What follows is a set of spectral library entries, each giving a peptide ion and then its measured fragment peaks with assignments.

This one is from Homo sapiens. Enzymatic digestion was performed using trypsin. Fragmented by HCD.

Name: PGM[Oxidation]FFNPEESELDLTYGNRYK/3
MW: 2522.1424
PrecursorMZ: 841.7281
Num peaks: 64
101.072 35
102.056 30 immonium E
110.072 28
120.081 82 immonium F
129.103 65 y1-H2O
130.087 41 y1-NH3
136.076 84 immonium Y
143.119 11
147.113 75 y1
155.082 30 b2
159.078 13
173.130 36
187.144 13
197.129 12
199.109 14
201.125 34
207.116 11
216.099 13
227.104 26
234.146 31
235.108 43
242.151 12
243.110 13
243.134 12
244.166 27
263.106 10
302.117 51 b3
356.147 23 int PEE
364.150 29
389.169 11
421.193 13 a4
449.186 14 b4
477.236 30
542.293 12
562.262 25
569.265 12
590.320 33
596.254 27 b5
637.347 52 y5
646.302 24 b6-CH4SO
682.339 11
689.388 22
710.296 55 b6
744.612 14
744.867 11
800.422 47
820.392 31 precursor-CH4SO³⁺
884.448 12
897.430 24
901.462 56 y7
907.439 69 y15²⁺
964.450 45 y16²⁺
984.581 98
1014.530 34 y8
1037.997 23 y17²⁺
1104.999 13
1123.524 100
1124.512 42
1129.563 46 y9
1214.062 10
1242.641 12 y10
1282.521 11
1295.759 45
1365.616 14
Assignment confidence: 99%

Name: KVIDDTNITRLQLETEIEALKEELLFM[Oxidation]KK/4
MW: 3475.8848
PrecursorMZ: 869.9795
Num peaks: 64
129.102 100 y1-H2O
147.113 8 y1
183.149 9
185.165 4 int VI-CO
197.165 7
211.144 4 b2-NH3
213.160 4 int VI
228.170 12 b2
242.186 4 int LK
275.208 8 y2
276.138 6 int M[Oxidation]K
326.172 4
341.255 7 b3
358.247 4 y3-CH4SO
422.244 7 y3
456.282 5 b4
505.314 6 y4-CH4SO
569.310 11 y4
571.315 6 b5
591.334 7 y9²⁺
613.357 4
682.399 6 y5
683.398 8 y11²⁺
731.486 8 y6-CH4SO
804.464 5 y13²⁺
813.430 5
820.456 4 b14²⁺
820.958 6 b14²⁺ isotope
852.139 4
853.981 8 precursor-CH4SO⁴⁺
854.483 11
866.224 12
899.484 4 b8
924.525 6 y7
926.996 8 b16-NH3²⁺
935.498 20 b16²⁺
948.869 5
970.211 6 b25³⁺
984.037 4 y16²⁺
989.562 13 y8-CH4SO
992.045 7 b17²⁺
1008.551 7
1025.214 13
1035.553 4 y8-H2O
1046.554 4
1047.236 4
1053.564 17 y8
1056.566 11 b18²⁺
1062.587 9
1063.241 10
1075.157 4
1083.911 15 y27³⁺
1092.084 10 b19²⁺
1095.943 4
1107.075 5
1117.669 4 y9-CH4SO
1164.124 7
1170.629 5
1181.662 10 y9
1213.645 4
1228.636 4
1258.713 4
1642.849 5
1790.062 4
Assignment confidence: 99%

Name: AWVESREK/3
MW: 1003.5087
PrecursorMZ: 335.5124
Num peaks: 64
102.056 8 immonium E
110.072 29
115.087 5
120.082 11
129.103 20 y1-H2O
130.066 20
130.087 12 y1-NH3
132.081 49
147.113 15 y1
158.061 10
158.084 5
159.092 45 immonium W
166.062 16
170.061 24
175.120 17
183.150 6
185.108 5
186.128 5
187.087 58
199.181 28
201.124 32
204.135 5
212.119 12
218.150 5
226.119 12
227.115 4
229.116 10
229.136 4
230.130 45 a2
237.136 5
241.135 13
257.141 17
258.125 19 b2
258.161 20
260.149 6 y4²⁺
261.662 13
268.109 21
285.136 38
297.156 6
301.189 6
306.157 10
315.665 19 y5-H2O²⁺
318.194 15
324.671 9 y5²⁺
356.195 4
368.229 5
373.186 5 int ESR
374.205 58 y6²⁺
385.257 74
391.195 14
443.263 38
444.734 7
458.732 11 y7-NH3²⁺
467.244 8 y7²⁺
501.282 4 y4-H2O
519.291 69 y4
520.238 12
619.307 8
630.323 16 y5-H2O
631.315 8
648.334 100 y5
660.335 6
747.403 18 y6
759.401 6
Assignment confidence: 99%

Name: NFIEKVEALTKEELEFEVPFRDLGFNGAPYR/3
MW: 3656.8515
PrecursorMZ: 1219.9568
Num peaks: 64
120.080 11 immonium F
129.102 40
175.119 13 y1
234.124 68 a2
240.134 37 int EK-H2O
258.145 9 int EK
262.118 100 b2
357.192 8 b3-H2O
375.202 65 b3
418.208 9 y3-NH3
457.276 16
459.222 11
487.219 10 b4-NH3
504.244 19 b4
526.740 8
713.398 21 b6-H2O
731.409 34 b6
804.915 29 y14²⁺
805.417 32 y14²⁺ isotope
840.356 7
860.457 14 b7
882.426 7
942.976 16 y16²⁺
954.475 8
994.514 29 y9
1052.210 15
1064.036 18 y18²⁺
1083.032 9
1110.546 10
1128.567 11 y19²⁺
1133.256 13
1148.074 9
1157.102 7
1182.283 12
1193.081 18 y20²⁺
1214.280 24 precursor-NH3³⁺
1214.952 22
1248.619 10 y11-NH3
1257.134 19 y21²⁺
1257.616 32
1284.567 11
1307.647 51 y22²⁺
1343.704 7
1364.200 20 y23²⁺
1364.689 61
1399.715 39 y24²⁺
1400.211 72 y24²⁺ isotope
1455.230 12 y25-H2O²⁺
1455.717 25 y25-NH3²⁺
1456.238 19
1464.231 89 y25²⁺
1492.740 12 y13-NH3
1493.743 22 y13-NH3 isotope
1505.264 12 y26-NH3²⁺
1513.769 47 y26²⁺
1569.325 12 y27-NH3²⁺
1577.812 39 y27²⁺
1632.435 9
1641.843 9
1642.343 34 y28²⁺
1642.836 76 y28²⁺ isotope
1699.388 21
1722.838 7
1780.470 11
Assignment confidence: 99%